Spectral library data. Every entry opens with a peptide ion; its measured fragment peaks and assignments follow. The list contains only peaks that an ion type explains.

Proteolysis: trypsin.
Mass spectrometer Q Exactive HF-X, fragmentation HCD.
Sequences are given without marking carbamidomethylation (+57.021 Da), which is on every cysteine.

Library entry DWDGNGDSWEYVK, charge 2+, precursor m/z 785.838
129.104 ; intensité 9 y1-H2O
130.088 ; intensité 11 y1-NH3
136.077 ; intensité 5 Imm-Y
147.115 ; intensité 27 y1
159.094 ; intensité 15 Imm-W
173.059 ; intensité 3 internal DG
246.185 ; intensité 15 y2
274.123 ; intensité 100 a2
284.107 ; intensité 27 b2-H2O
287.103 ; intensité 2 internal DGN
302.118 ; intensité 47 b2
359.141 ; intensité 2 internal WDG
399.133 ; intensité 3 b3-H2O
403.164 ; intensité 3 internal SWE
409.251 ; intensité 21 y3
417.147 ; intensité 11 b3
474.169 ; intensité 5 b4
520.285 ; intensité 3 y4-H2O
538.296 ; intensité 14 y4
724.377 ; intensité 7 y5
811.411 ; intensité 15 y6
926.441 ; intensité 6 y7
983.459 ; intensité 21 y8
1097.502 ; intensité 8 y9
1137.504 ; intensité 4 y10-NH3
1154.528 ; intensité 21 y10
1251.554 ; intensité 4 y11-H2O
1252.538 ; intensité 7 y11-NH3
1269.557 ; intensité 30 y11
Assignment confidence: 99%

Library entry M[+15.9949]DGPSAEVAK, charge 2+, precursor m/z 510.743
102.057 ; intensité 8 Imm-E
129.104 ; intensité 100 y1-H2O
130.088 ; intensité 8 y1-NH3
147.115 ; intensité 36 y1
199.074 ; intensité 19 b2-CH4SO
218.153 ; intensité 23 y2
245.064 ; intensité 9 b2-H2O
263.073 ; intensité 45 b2
317.222 ; intensité 17 y3
320.095 ; intensité 12 b3
351.200 ; intensité 9 y7++
478.746 ; intensité 19 precursor-CH4SO++
517.306 ; intensité 15 y5
604.337 ; intensité 16 y6
701.388 ; intensité 35 y7
758.416 ; intensité 41 y8
873.439 ; intensité 14 y9
Assignment confidence: 99%

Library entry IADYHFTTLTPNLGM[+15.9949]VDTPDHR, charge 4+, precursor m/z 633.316
110.073 ; intensité 23 Imm-H
120.083 ; intensité 28 Imm-F
157.136 ; intensité 25 a2
175.122 ; intensité 22 y1
185.132 ; intensité 18 b2
187.147 ; intensité 11 internal TL-CO
212.106 ; intensité 48 internal PN
215.142 ; intensité 13 internal TL
262.636 ; intensité 13 y4++
312.182 ; intensité 100 y2
313.158 ; intensité 11 y5++
325.192 ; intensité 16 internal PNL
456.558 ; intensité 16 y12+++
490.237 ; intensité 9 y13+++
522.240 ; intensité 11 y9++
524.265 ; intensité 41 y4
529.250 ; intensité 11 internal PNLGM[+15.9949]
578.781 ; intensité 11 y10++
600.286 ; intensité 11 b5
625.316 ; intensité 43 y5
652.329 ; intensité 17 y12-CH4SO++
675.821 ; intensité 8 y12-NH3++
684.332 ; intensité 55 y12++
740.342 ; intensité 34 y6
747.348 ; intensité 12 b6
839.412 ; intensité 19 y7
887.444 ; intensité 15 b16-NH3++
931.445 ; intensité 23 b8-H2O
949.454 ; intensité 19 b8
979.469 ; intensité 16 y9-CH4SO
986.444 ; intensité 9 y8
1043.473 ; intensité 19 y9
1062.536 ; intensité 11 b9
1145.572 ; intensité 11 b10-H2O
Assignment confidence: 99%